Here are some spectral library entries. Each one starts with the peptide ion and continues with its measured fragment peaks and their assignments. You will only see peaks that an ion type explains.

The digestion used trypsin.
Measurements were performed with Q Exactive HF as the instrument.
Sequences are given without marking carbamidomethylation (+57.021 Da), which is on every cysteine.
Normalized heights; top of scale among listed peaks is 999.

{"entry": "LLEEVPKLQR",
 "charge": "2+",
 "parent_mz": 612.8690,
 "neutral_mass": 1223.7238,
 "masses": [86.0969, 101.0712, 102.0554, 112.0872, 175.1189, 197.1276, 199.1804, 215.1384, 226.1549, 227.1749, 243.1339, 259.0933, 303.1751, 321.2081, 356.2172, 358.1586, 370.7388, 372.1753, 416.2609, 435.2652, 471.2450, 485.2617, 490.7784, 499.7871, 556.3264, 624.3844, 641.4089, 740.4857, 869.5211, 998.5657],
 "heights": [765, 38, 97, 31, 244, 42, 570, 52, 33, 370, 91, 160, 46, 105, 121, 47, 28, 103, 38, 32, 88, 169, 116, 182, 159, 29, 999, 174, 256, 446],
 "annotation": ["imm. L/I", "imm. Q", "imm. E", "imm. R-NH3", "y(1)+", "internal-VP", "a(2)+", "internal-LE-CO", "internal-PK", "b(2)+", "internal-LE", "internal-EE", "y(2)+", "y(5)++", "b(3)+", "internal-EEV", "y(6)++", "internal-LEE", "y(3)+", "y(7)++", "internal-LEEV", "b(4)+", "y(8)-H2O++", "y(8)++", "y(9)++", "y(5)-NH3+", "y(5)+", "y(6)+", "y(7)+", "y(8)+"]}
Match confidence: confident

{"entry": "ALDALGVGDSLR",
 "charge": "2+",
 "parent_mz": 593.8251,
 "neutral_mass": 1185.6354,
 "masses": [86.0970, 143.1175, 157.1335, 159.0767, 171.1121, 175.1193, 185.1283, 187.0706, 201.1235, 229.1171, 242.1500, 288.2025, 300.1551, 343.1986, 357.1767, 371.1915, 375.2348, 490.2612, 547.2831, 816.4574, 887.4941, 1002.5205],
 "heights": [937, 97, 999, 59, 138, 307, 580, 109, 99, 119, 72, 65, 993, 146, 237, 461, 381, 78, 516, 579, 345, 616],
 "annotation": ["imm. L/I", "internal-LG-CO", "a(2)+", "internal-DA-CO", "internal-LG", "y(1)+", "b(2)+", "internal-DA", "internal-SL", "internal-LD", "internal-ALG", "y(2)+", "b(3)+", "a(4)+", "internal-DALG", "b(4)+", "y(3)+", "y(4)+", "y(5)+", "y(8)+", "y(9)+", "y(10)+"]}
Match confidence: confident

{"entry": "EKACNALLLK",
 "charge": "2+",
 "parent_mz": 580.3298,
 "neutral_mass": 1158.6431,
 "masses": [84.0451, 84.0813, 86.0969, 102.0555, 129.1022, 130.0862, 147.1126, 185.1278, 199.1797, 227.1761, 240.1340, 258.1457, 260.1966, 311.1719, 329.1816, 346.1195, 373.2800, 417.1562, 459.2017, 515.8038, 557.4059, 571.3223, 671.4462, 674.2953, 769.3660, 787.3725, 831.4748, 882.4506, 900.4646, 902.5128],
 "heights": [27, 192, 398, 22, 999, 209, 473, 21, 43, 26, 406, 66, 258, 48, 54, 28, 109, 30, 30, 121, 52, 397, 73, 20, 22, 50, 181, 52, 59, 432],
 "annotation": ["imm. E-H2O", "imm. K-NH3", "imm. L/I", "a(1)+", "y(1)-H2O+", "y(1)-NH3+", "y(1)+", "internal-AL", "internal-LL-CO", "internal-LL", "b(2)-H2O+", "b(2)+", "y(2)+", "b(3)-H2O+", "b(3)+", "internal-ACN", "y(3)+", "internal-ACNA", "internal-CNAL", "y(9)++", "y(5)+", "precursor-H2O++", "y(6)+", "b(6)+", "b(7)-H2O+", "b(7)+", "y(7)+", "b(8)-H2O+", "b(8)+", "y(8)+"]}
Match confidence: confident